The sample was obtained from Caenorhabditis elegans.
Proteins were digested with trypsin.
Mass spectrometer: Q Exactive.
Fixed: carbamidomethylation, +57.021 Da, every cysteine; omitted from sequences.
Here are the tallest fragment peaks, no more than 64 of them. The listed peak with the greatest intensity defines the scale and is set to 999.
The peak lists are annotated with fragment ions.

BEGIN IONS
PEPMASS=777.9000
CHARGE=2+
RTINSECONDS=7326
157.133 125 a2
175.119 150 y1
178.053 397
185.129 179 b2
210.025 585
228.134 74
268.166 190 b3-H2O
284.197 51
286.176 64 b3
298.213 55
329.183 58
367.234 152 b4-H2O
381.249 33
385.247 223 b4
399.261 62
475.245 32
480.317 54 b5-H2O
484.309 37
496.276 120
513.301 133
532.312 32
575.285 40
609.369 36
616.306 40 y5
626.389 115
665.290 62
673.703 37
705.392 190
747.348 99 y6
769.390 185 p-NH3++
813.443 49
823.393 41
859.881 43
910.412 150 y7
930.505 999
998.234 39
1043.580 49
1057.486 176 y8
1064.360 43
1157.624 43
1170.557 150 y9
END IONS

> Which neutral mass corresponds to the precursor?
Mass (neutral) 1553.785 Da, computed as (m/z − 1.00728) × 2.

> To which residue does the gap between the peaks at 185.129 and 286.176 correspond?
A difference of 101.047 is observed; it matches threonine (T), residue mass 101.048.

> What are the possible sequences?
IATVLFYMSQPER
Reliability: 0.99

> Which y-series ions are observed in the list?
y1, y5, y6, y7, y8 and y9.

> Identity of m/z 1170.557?
The identity of the m/z 1170.557 peak is y9: the last 9 residues (LFYMSQPER), charge 1+.

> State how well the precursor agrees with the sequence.
By calculation the m/z is 777.9029, which means an error of -3.7 ppm.

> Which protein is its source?
Prolyl 4-hydroxylase subunit alpha-2 (phy-2, Q20065), residues 440 to 452.